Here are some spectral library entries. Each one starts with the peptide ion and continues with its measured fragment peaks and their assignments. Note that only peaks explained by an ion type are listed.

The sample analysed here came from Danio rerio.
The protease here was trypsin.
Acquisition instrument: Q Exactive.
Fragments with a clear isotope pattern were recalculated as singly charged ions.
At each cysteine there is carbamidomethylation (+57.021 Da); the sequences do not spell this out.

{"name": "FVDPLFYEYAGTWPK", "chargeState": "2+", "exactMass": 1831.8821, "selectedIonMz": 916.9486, "data": [[102.055,3.1,"imm E"],[120.081,100.0,"imm F"],[129.102,9.4,"y1-18"],[130.086,4.2,"y1-17"],[136.076,14.3,"imm Y"],[147.113,11.0,"y1"],[159.091,11.0,"imm W"],[183.149,43.3,"internal PL-28"],[185.093,7.4,"internal DP-28"],[211.144,43.8,"internal PL"],[213.087,12.9,"internal DP"],[219.149,67.1,"a2"],[226.155,7.6,"y2-18"],[244.165,42.5,"y2"],[247.144,24.3,"b2"],[293.113,4.1,"internal YE"],[326.171,27.0,"internal DPL"],[358.213,19.9,"internal PLF"],[362.171,26.1,"b3"],[430.242,19.8,"y3"],[459.221,6.7,"b4"],[473.240,10.3,"internal DPLF"],[531.293,4.2,"y4"],[572.308,6.7,"b5"],[588.312,19.2,"y5"],[650.319,4.9,"internal PLFYE"],[659.350,13.0,"y6"],[719.374,4.1,"b6"],[822.413,20.4,"y7"],[951.456,19.3,"y8"],[1114.517,59.2,"y9"],[1261.587,62.4,"y10"],[1471.716,20.5,"y12"],[1586.750,6.1,"y13"],[1587.766,6.7,"y13 13C"]]}
Conf.: almost certain, 99%

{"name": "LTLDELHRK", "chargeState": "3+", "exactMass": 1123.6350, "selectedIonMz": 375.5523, "data": [[110.072,28.7,"imm H"],[129.102,33.3,"y1-18"],[130.086,23.6,"y1-17"],[147.113,36.5,"y1"],[187.144,100.0,"a2"],[197.128,12.0,"b2-18"],[215.138,25.9,"b2"],[277.183,5.7,"y4^2"],[399.217,29.6,"y6^2"],[440.272,22.2,"y3"],[553.353,14.5,"y4"],[682.398,19.6,"y5"],[797.427,62.6,"y6"],[910.508,39.7,"y7"],[1011.559,59.6,"y8"]]}
Conf.: almost certain, 99%

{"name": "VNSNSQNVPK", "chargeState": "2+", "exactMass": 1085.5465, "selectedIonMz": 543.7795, "data": [[129.102,53.1,"y1-18"],[130.086,18.9,"y1-17"],[147.113,57.0,"y1"],[186.123,10.9,"a2"],[197.091,28.8,"b2-17"],[214.118,75.1,"b2"],[244.165,100.0,"y2"],[284.122,12.2,"b3-17"],[429.209,8.0,"internal SQNV"],[613.259,7.8,"b6-17"],[630.285,8.3,"b6"],[672.361,20.8,"y6"],[786.405,8.7,"y7"],[873.439,48.0,"y8"]]}
Conf.: almost certain, 99%

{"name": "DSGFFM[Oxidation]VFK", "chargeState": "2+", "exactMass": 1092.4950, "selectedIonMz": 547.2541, "data": [[117.065,3.4,"internal SG-28"],[120.081,100.0,"imm F"],[129.102,25.7,"y1-18"],[130.086,14.8,"y1-17"],[145.061,10.5,"internal SG"],[147.113,34.2,"y1"],[175.071,50.9,"a2"],[177.102,37.3,"internal GF-28"],[185.056,23.5,"b2-18"],[203.066,17.8,"b2"],[205.097,10.0,"internal GF"],[242.077,24.2,"b3-18"],[260.088,7.1,"b3"],[294.181,21.5,"y2"],[295.111,6.7,"internal FM[Oxidation]"],[352.168,6.2,"internal GFF"],[393.251,14.1,"y3"],[394.179,6.3,"internal FM[Oxidation]V"],[417.713,3.2,"y6^2"],[476.286,5.8,"y4-64"],[540.285,10.5,"y4"],[623.355,22.0,"y5-64"],[687.353,27.8,"y5"],[770.420,6.9,"y6-64"],[827.444,22.7,"y7-64"],[834.418,8.5,"y6"],[891.444,19.8,"y7"]]}
Conf.: almost certain, 99%

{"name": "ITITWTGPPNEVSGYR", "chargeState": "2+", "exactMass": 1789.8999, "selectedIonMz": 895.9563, "data": [[136.076,11.6,"imm Y"],[159.077,3.1,"internal TG"],[159.091,19.2,"imm W"],[175.119,14.6,"y1"],[187.144,12.3,"a2"],[197.128,13.9,"b2-18"],[215.139,29.3,"b2"],[260.139,5.1,"internal TW-28"],[270.122,5.1,"internal TW-18"],[288.134,13.3,"internal TW"],[298.176,11.9,"internal TIT-18"],[310.212,11.4,"b3-18"],[316.186,9.0,"internal TIT"],[411.259,9.3,"b4-18"],[429.270,7.7,"b4"],[482.235,10.3,"y4"],[921.437,8.5,"y8"],[1001.459,3.7,"y9-17"],[1018.493,86.8,"y9"],[1075.515,100.0,"y10"],[1176.562,93.4,"y11"],[1362.644,33.1,"y12"]]}
Conf.: almost certain, 99%

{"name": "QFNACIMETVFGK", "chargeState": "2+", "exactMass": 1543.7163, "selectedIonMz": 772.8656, "data": [[101.071,21.6,"a1"],[102.055,5.1,"imm E"],[120.081,47.3,"imm F"],[129.102,19.0,"y1-18"],[130.086,9.2,"y1-17"],[133.043,7.7,"imm C(cam)"],[147.112,20.1,"y1"],[186.123,13.2,"y2-18"],[187.107,5.5,"y2-17"],[201.123,5.8,"internal TV"],[204.134,54.9,"y2"],[232.074,6.4,"internal AC"],[248.139,62.9,"a2"],[258.123,15.4,"b2-18"],[259.108,30.8,"b2-17"],[262.119,7.1,"internal FN"],[276.134,32.8,"b2"],[345.159,4.9,"internal ACI"],[346.119,6.6,"internal NAC"],[351.203,85.5,"y3"],[372.167,13.0,"b3-18"],[373.150,100.0,"b3-17"],[390.176,12.4,"b3"],[443.198,12.4,"b4-18"],[444.187,63.6,"b4-17"],[450.270,17.1,"y4"],[461.211,18.8,"b4"],[551.320,28.0,"y5"],[603.233,5.7,"b5-18"],[604.218,6.6,"b5-17"],[626.293,7.0,"y11-18^2"],[680.362,20.5,"y6"],[716.312,11.4,"b6-18"],[717.303,6.3,"b6-17"],[811.400,58.3,"y7"],[924.481,36.7,"y8"],[976.392,5.8,"b8-18"],[1077.440,11.4,"b9-18"],[1084.518,49.9,"y9"],[1155.549,22.7,"y10"],[1176.507,5.7,"b10-18"],[1269.605,23.5,"y11"]]}
Conf.: almost certain, 99%